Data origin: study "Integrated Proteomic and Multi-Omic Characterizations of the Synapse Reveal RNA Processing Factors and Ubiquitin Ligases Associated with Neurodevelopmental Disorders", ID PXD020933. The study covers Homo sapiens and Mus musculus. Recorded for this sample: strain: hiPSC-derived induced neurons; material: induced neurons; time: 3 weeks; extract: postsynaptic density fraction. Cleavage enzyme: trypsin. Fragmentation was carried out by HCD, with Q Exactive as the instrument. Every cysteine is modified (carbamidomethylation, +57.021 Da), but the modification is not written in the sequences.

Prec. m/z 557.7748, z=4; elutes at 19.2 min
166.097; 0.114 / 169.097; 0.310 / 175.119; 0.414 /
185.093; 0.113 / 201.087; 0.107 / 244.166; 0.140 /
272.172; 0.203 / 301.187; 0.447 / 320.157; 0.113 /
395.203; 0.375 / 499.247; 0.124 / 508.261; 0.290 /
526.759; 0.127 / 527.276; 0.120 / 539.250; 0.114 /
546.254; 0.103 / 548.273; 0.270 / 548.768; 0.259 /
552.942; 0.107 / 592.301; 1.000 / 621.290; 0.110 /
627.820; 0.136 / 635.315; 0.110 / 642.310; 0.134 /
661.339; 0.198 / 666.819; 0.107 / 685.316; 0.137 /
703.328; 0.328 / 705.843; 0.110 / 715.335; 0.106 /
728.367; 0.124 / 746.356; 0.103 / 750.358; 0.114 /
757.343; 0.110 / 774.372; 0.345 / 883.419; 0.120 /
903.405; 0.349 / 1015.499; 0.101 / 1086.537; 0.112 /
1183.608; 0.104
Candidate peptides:
1. (fo)-KGEGTTTAEAAPATGSKPDEPGK [25%]
Explained peaks: 169.10 int AP; 201.09 int AE; 301.19 y3; 395.20 y12+++; 499.25 y10-H2O++; 508.26 y10++; 592.30 y12++; 627.82 y13++; 642.31 y6; 685.32 b7-H2O; 703.33 b7; 757.34 b8-NH3; 774.37 b8; 903.41 b9; 1015.50 y10; 1086.54 y11; 1183.61 y12